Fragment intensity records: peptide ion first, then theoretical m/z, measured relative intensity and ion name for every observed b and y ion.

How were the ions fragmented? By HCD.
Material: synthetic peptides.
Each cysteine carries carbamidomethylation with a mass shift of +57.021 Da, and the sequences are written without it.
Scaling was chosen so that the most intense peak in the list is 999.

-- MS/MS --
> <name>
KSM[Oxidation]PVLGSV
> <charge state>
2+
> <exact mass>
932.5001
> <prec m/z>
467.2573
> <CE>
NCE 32
(118.086) 999 (y_1)
(205.118) 789 (y_2)
(216.134) 80 (b_2)
(262.140) 130 (y_3)
(280.149) 270 (b_5++)
(336.691) 40 (b_6++)
(363.170) 310 (b_3)
(365.202) 50 (b_7++)
(375.224) 110 (y_4)
(408.718) 30 (b_8++)
(460.222) 60 (b_4)
(559.291) 599 (b_5)
(672.375) 410 (b_6)
(729.396) 430 (b_7)
(816.428) 250 (b_8)

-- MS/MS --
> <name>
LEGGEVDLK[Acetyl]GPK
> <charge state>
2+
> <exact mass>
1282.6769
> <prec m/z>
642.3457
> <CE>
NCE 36
(147.113) 50 (y_1)
(243.134) 490 (b_2)
(244.166) 190 (y_2)
(300.155) 80 (b_3)
(301.187) 729 (y_3)
(357.177) 30 (b_4)
(399.740) 10 (y_7++)
(471.293) 539 (y_4)
(486.219) 10 (b_5)
(584.377) 460 (y_5)
(699.404) 629 (y_6)
(798.472) 430 (y_7)
(927.515) 100 (y_8)
(984.536) 140 (y_9)
(1041.557) 999 (y_10)
(1170.600) 160 (y_11)

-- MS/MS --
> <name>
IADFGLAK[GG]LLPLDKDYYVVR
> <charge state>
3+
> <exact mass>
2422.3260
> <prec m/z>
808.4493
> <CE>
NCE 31
(175.119) 80 (y_1)
(185.128) 350 (b_2)
(274.187) 20 (y_2)
(300.155) 500 (b_3)
(373.256) 30 (y_3)
(447.224) 40 (b_4)
(471.756) 80 (y_7++)
(504.245) 180 (b_5)
(529.269) 50 (y_8++)
(536.319) 50 (y_4)
(617.329) 80 (b_6)
(634.338) 809 (y_10++)
(688.366) 50 (b_7)
(690.880) 230 (y_11++)
(699.382) 200 (y_5)
(747.422) 340 (y_12++)
(814.409) 180 (y_6)
(868.491) 340 (y_13++)
(904.009) 699 (y_14++)
(930.504) 100 (b_8)
(942.504) 170 (y_7)
(944.514) 20 (b_16++)
(960.551) 270 (y_15++)
(989.062) 999 (y_16++)
(1043.588) 110 (b_9)
(1057.531) 120 (y_8)
(1062.596) 350 (y_17++)
(1120.110) 669 (y_18++)
(1155.628) 410 (y_19++)
(1170.615) 50 (y_9)
(1267.668) 739 (y_10)
(1380.752) 150 (y_11)
(1493.836) 70 (y_12)

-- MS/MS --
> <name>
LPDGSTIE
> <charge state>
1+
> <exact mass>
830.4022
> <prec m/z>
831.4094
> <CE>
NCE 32
(211.144) 258 (b_2)
(261.145) 155 (y_2)
(326.171) 344 (b_3)
(362.192) 103 (y_3)
(383.193) 413 (b_4)
(470.225) 465 (b_5)
(571.272) 947 (b_6)
(684.356) 327 (b_7)
(718.325) 999 (y_7)

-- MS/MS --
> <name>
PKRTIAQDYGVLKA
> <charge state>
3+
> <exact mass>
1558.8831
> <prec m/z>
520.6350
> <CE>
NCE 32
(218.150) 999 (y_2)
(226.155) 41 (b_2)
(242.156) 27 (b_4++)
(298.698) 137 (b_5++)
(325.697) 55 (y_6++)
(331.234) 356 (y_3)
(334.216) 287 (b_6++)
(382.256) 41 (b_3)
(398.245) 397 (b_7++)
(430.302) 68 (y_4)
(447.240) 164 (y_8++)
(455.759) 657 (b_8++)
(483.304) 55 (b_4)
(487.324) 452 (y_5)
(537.291) 178 (b_9++)
(565.801) 903 (b_10++)
(596.388) 137 (b_5)
(615.336) 807 (b_11++)
(650.387) 274 (y_6)
(667.425) 219 (b_6)
(667.875) 41 (y_12++)
(671.878) 233 (b_12++)
(731.922) 68 (y_13++)
(765.414) 205 (y_7)
(795.484) 82 (b_7)
(893.473) 68 (y_8)
(910.510) 150 (b_8)
(964.510) 27 (y_9)
(1130.595) 137 (b_10)
(1229.664) 68 (b_11)

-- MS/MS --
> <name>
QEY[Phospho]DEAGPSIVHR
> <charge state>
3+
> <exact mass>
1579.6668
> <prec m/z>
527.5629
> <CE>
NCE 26
(175.119) 150 (y_1)
(206.127) 30 (y_3++)
(312.178) 130 (y_2)
(354.711) 999 (y_6++)
(383.222) 759 (y_7++)
(411.246) 470 (y_3)
(418.741) 270 (y_8++)
(524.330) 240 (y_4)
(540.775) 60 (y_10++)
(611.362) 400 (y_5)
(662.290) 180 (y_11++)
(708.415) 300 (y_6)
(745.208) 160 (b_5)
(765.437) 190 (y_7)
(816.245) 110 (b_6)
(873.266) 190 (b_7)

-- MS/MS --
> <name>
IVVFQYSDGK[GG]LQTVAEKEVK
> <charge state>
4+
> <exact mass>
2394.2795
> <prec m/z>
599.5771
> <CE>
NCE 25
(147.113) 40 (y_1)
(213.160) 420 (b_2)
(246.181) 110 (y_2)
(312.228) 40 (b_3)
(352.203) 20 (y_6++)
(401.737) 20 (y_7++)
(452.261) 20 (y_8++)
(459.297) 10 (b_4)
(481.944) 20 (y_12+++)
(503.319) 30 (y_4)
(516.290) 40 (y_9++)
(549.297) 30 (y_14+++)
(572.832) 40 (y_10++)
(587.355) 30 (b_5)
(603.651) 30 (y_15+++)
(632.361) 40 (y_5)
(646.337) 120 (y_16+++)
(695.360) 380 (y_17+++)
(703.398) 160 (y_6)
(722.412) 180 (y_12++)
(728.383) 430 (y_18+++)
(750.399) 20 (b_19+++)
(761.406) 110 (y_19+++)
(779.925) 160 (y_13++)
(802.467) 50 (y_7)
(823.441) 460 (y_14++)
(903.515) 100 (y_8)
(904.973) 999 (y_15++)
(969.002) 490 (y_16++)
(1031.573) 60 (y_9)
(1042.537) 230 (y_17++)
(1144.657) 40 (y_10)

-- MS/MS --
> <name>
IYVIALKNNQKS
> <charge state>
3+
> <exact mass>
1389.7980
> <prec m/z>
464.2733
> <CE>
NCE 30
(106.050) 200 (y_1)
(234.145) 291 (y_2)
(277.155) 836 (b_2)
(359.696) 73 (y_6++)
(362.203) 18 (y_3)
(376.223) 272 (b_3)
(416.238) 236 (y_7++)
(451.756) 690 (y_8++)
(476.246) 73 (y_4)
(508.298) 999 (y_9++)
(515.308) 73 (b_9++)
(557.833) 999 (y_10++)
(560.344) 73 (b_5)
(590.289) 291 (y_5)
(639.364) 654 (y_11++)
(718.384) 381 (y_6)
(831.468) 309 (y_7)
(902.505) 708 (y_8)
(1015.589) 236 (y_9)

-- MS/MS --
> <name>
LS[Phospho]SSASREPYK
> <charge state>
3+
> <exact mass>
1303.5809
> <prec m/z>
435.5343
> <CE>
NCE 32
(147.113) 999 (y_1)
(281.090) 90 (b_2)
(310.176) 270 (y_2)
(390.206) 160 (y_6++)
(407.229) 749 (y_3)
(425.725) 370 (y_7++)
(469.241) 759 (y_8++)
(512.757) 539 (y_9++)
(536.271) 90 (y_4)
(596.256) 50 (y_10++)
(692.373) 140 (y_5)
(779.405) 729 (y_6)
(850.442) 709 (y_7)
(937.474) 370 (y_8)

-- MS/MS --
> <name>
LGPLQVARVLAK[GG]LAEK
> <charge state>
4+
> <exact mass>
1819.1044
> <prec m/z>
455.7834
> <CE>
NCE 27
(147.113) 110 (y_1)
(171.113) 240 (b_2)
(230.642) 10 (y_4++)
(268.166) 100 (b_3)
(276.155) 80 (y_2)
(347.193) 250 (y_3)
(351.711) 20 (y_5++)
(381.250) 50 (b_4)
(387.229) 20 (y_6++)
(418.261) 40 (b_8++)
(443.771) 20 (y_7++)
(454.286) 40 (b_12+++)
(460.277) 260 (y_4)
(467.795) 100 (b_9++)
(480.628) 30 (y_12+++)
(491.980) 10 (b_13+++)
(509.308) 40 (b_5)
(518.323) 40 (y_13+++)
(524.337) 30 (b_10++)
(550.674) 999 (y_14+++)
(558.674) 10 (b_15+++)
(559.856) 40 (b_11++)
(569.681) 539 (y_15+++)
(571.356) 50 (y_9++)
(606.875) 320 (y_10++)
(608.377) 20 (b_6)
(656.409) 500 (y_11++)
(680.925) 10 (b_12++)
(702.414) 60 (y_5)
(720.438) 669 (y_12++)
(773.452) 100 (y_6)
(776.980) 330 (y_13++)
(825.507) 20 (y_14++)
(886.536) 20 (y_7)
(934.583) 30 (b_9)
(985.604) 10 (y_8)
(1118.704) 10 (b_11)

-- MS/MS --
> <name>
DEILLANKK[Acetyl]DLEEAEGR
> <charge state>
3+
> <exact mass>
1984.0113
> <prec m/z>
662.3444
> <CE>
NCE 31
(175.119) 40 (y_1)
(232.140) 200 (y_2)
(245.077) 999 (b_2)
(358.161) 609 (b_3)
(361.183) 90 (y_3)
(432.220) 240 (y_4)
(471.245) 210 (b_4)
(561.263) 360 (y_5)
(584.329) 40 (b_5)
(608.812) 200 (y_10++)
(655.366) 20 (b_6)
(665.833) 240 (y_11++)
(690.305) 350 (y_6)
(701.352) 470 (y_12++)
(757.894) 549 (y_13++)
(803.389) 230 (y_7)
(814.436) 490 (y_14++)
(870.978) 120 (y_15++)
(918.416) 400 (y_8)
(1067.609) 40 (b_9)
(1088.522) 380 (y_9)
(1182.636) 80 (b_10)
(1216.617) 60 (y_10)
(1330.660) 30 (y_11)
(1401.697) 30 (y_12)

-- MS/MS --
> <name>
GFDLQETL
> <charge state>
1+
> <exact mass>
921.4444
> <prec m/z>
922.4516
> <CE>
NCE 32
(132.102) 30 (y_1)
(205.097) 180 (b_2)
(233.150) 80 (y_2)
(320.124) 999 (b_3)
(433.208) 150 (b_4)
(490.251) 30 (y_4)
(561.267) 40 (b_5)
(690.309) 50 (b_6)
(791.357) 20 (b_7)

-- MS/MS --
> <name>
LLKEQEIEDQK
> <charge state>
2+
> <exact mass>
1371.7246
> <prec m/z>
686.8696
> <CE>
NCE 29
(147.113) 100 (y_1)
(227.175) 90 (b_2)
(275.171) 430 (y_2)
(355.270) 50 (b_3)
(390.198) 110 (y_3)
(484.313) 80 (b_4)
(519.241) 220 (y_4)
(573.786) 999 (y_9++)
(630.328) 170 (y_10++)
(632.325) 80 (y_5)
(761.368) 90 (y_6)
(854.498) 70 (b_7)
(889.426) 270 (y_7)
(983.541) 60 (b_8)
(1018.469) 629 (y_8)
(1098.568) 290 (b_9)
(1146.564) 430 (y_9)